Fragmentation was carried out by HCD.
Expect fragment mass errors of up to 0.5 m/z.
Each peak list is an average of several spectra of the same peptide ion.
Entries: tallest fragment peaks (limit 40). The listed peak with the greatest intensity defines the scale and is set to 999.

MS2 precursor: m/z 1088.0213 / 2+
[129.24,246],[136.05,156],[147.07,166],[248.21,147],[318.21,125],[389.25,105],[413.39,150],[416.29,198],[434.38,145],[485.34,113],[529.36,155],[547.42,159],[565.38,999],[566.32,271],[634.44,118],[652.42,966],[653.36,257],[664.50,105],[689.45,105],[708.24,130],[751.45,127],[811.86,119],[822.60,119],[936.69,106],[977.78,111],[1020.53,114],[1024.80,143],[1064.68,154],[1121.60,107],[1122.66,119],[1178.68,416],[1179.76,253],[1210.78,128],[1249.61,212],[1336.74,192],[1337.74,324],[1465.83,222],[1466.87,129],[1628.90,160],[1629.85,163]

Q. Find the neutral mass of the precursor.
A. Neutral mass: 2174.028 Da; formula: (m/z − 1.00728) × 2.

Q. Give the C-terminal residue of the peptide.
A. Lysine [K].

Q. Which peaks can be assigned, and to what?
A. 147.07: y1 +K; 565.38: y5; 652.42: y6 +S; 751.45: y7 +V; 822.60: y8 +A; 936.69: y9 +N; 1064.68: y11 +GA; 1121.60: y12 +G; 1178.68: y13 +G; 1249.61: y14 +A; 1336.74: y15 +S; 1465.83: y16 +E; 1628.90: y17 +Y; 434.38: b5; 547.42: b6 +L; 129.24: y1-H2O; 634.44: y6-H2O; 416.29: b5-H2O; 529.36: b6-H2O; 248.21: y2 or a3; 136.05: Imm-Y; 566.32: y5 iso1; 653.36: y6 iso1; 1179.76: y13 iso1; 1466.87: y16 iso1; 1629.85: y17 iso1

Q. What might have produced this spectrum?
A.
1) AFGSALYESAGGGANAVSPGYTK [99%]

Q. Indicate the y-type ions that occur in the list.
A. y1, y5, y6, y7, y8, y9, y11, y12, y13, y14, y15, y16 and y17.